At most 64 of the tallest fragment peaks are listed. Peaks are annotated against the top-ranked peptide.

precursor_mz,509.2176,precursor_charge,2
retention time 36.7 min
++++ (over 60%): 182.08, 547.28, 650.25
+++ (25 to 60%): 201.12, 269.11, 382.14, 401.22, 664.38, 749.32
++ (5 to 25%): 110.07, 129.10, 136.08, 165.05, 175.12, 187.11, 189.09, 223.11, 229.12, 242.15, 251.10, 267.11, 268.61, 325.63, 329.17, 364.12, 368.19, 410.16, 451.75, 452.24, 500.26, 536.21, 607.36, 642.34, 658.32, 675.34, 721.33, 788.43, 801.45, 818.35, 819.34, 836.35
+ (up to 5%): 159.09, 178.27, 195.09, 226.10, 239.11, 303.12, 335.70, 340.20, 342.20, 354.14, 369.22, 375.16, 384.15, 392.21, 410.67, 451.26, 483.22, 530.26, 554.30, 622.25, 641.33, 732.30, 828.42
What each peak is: 182.08 (y1), 269.11 (y2), 267.11 (b2), 382.14 (b3), 536.21 (b5), 268.61 (b5(2+)), 650.25 (b6), 325.63 (b6(2+)), 749.32 (b7), 375.16 (b7(2+)), 836.35 (b8), 251.10 (y2-H2O), 364.12 (b3-H2O), 732.30 (b7-NH3), 818.35 (b8-H2O), 410.16 (b8-NH3(2+)), 239.11 (a2), 354.14 (a3), 622.25 (a6), 721.33 (a7), 187.11 (int(VS)), 368.19 (int(PGNV)), 384.15 (int(DPGN)), 110.07 (imm(H)), 136.08 (imm(Y))
Putative peptide: HEDPGNVSY - very strong
Elemental formula: C43H60N12O17
Calculated monoisotopic mass: 1016.4199 Da
Precursor mass error: +0.7 ppm
Explained intensity: 55%
Bond coverage: 6 of 8
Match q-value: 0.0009
Residues the ladder does not order: H1-E2, P4-G5

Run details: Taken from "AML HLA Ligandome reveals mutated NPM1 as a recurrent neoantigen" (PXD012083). Source organism: Homo sapiens. Experimental condition: clinical group: acute myeloid leukemia; extract: HLA-bound peptides (immunoprecipitation). Enzyme: none (no digestion step). Fragment ions were generated by HCD.